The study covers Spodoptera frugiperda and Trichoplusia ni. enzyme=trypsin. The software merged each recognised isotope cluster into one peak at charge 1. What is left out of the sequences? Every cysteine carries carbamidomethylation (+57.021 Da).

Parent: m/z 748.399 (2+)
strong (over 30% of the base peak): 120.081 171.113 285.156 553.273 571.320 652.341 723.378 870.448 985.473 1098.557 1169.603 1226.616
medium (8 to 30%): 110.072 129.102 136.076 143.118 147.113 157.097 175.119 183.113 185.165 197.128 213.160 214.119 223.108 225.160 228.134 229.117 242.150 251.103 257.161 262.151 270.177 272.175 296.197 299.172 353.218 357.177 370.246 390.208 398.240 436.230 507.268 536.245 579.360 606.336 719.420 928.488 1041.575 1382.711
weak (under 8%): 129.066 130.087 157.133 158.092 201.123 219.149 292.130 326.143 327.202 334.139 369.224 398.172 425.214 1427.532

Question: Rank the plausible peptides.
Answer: IGVGALDFAVYQSR
Confidence in the match: confident, 99%

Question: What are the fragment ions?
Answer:
* 175.12 = y1
* 262.15 = y2
* 390.21 = y3
* 553.27 = y4
* 652.34 = y5
* 723.38 = y6
* 870.45 = y7
* 985.47 = y8
* 1098.56 = y9
* 1169.60 = y10
* 1226.62 = y11
* 1382.71 = y13
* 171.11 = b2
* 327.20 = b4
* 398.24 = b5
* 158.09 = y1-NH3
* 536.25 = y4-NH3
* 143.12 = a2
* 370.25 = a5
* 129.07 = int GA
* 129.10 = int GV-CO
* 157.10 = int GV
* 201.12 = int LD-CO
* 214.12 = int GVG
* 228.13 = int VGA
* 229.12 = int LD
* 242.15 = int GAL
* 285.16 = int GVGA
* 292.13 = int YQ
* 334.14 = int DFA
* 357.18 = int GALD
* 120.08 = immonium F
* 136.08 = immonium Y

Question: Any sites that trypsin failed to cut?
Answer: Missed sites: 0.

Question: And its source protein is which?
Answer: Tetratricopeptide repeat protein 14 homolog isoform X1 (LOC118273012, A0A9R0D9L1, Spodoptera frugiperda), residues 37 to 50; it is shared, with other genes numbering 1.